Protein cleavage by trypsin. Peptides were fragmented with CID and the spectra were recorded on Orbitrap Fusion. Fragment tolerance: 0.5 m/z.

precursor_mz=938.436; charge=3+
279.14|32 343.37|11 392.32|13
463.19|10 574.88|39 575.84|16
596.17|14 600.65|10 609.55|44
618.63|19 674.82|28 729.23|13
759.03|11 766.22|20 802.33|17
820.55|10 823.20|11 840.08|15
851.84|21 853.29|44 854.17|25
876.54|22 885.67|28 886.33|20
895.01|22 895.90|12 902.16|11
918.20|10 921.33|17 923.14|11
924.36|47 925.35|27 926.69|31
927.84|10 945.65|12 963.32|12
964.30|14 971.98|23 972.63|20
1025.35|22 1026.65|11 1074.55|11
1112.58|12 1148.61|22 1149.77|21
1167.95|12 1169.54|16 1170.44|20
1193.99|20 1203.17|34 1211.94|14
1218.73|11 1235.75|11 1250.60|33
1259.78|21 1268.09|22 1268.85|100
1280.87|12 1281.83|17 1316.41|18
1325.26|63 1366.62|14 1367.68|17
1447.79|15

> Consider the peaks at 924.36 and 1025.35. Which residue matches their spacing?
Taking the difference yields 100.99, in agreement with threonine (T), residue mass 101.05.

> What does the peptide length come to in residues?
The peptide is 24 residues long.

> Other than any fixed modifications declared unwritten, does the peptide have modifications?
Yes, a TMT 6/10/11-plex tag on the N-terminus, carbamidomethylation on C18 and oxidation on M24.

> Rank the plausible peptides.
1. (+229.16)-LLGTDFSNASMYDGSTAC(+57.02)TEAILM(+15.99) - 0.99

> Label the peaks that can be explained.
279.14  y2
392.32  y3
463.19  y4
853.29  y7
924.36  y8
1025.35  y9
1112.58  y10
1169.54  y11
343.37  b1
876.54  b6
1148.61  b9
574.88  b9++
1235.75  b10
1366.62  b11
823.20  b13++
851.84  b14++
895.01  b15++
945.65  b16++
1268.09  b22++
971.98  b17-H2O++
854.17  y7 isotope
925.35  y8 isotope

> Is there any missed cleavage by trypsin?
There are none.

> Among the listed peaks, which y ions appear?
y2, y3, y4, y7, y8, y9, y10 and y11.

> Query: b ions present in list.
b1, b6, b9, b10, b11, b13, b14, b15, b16 and b22.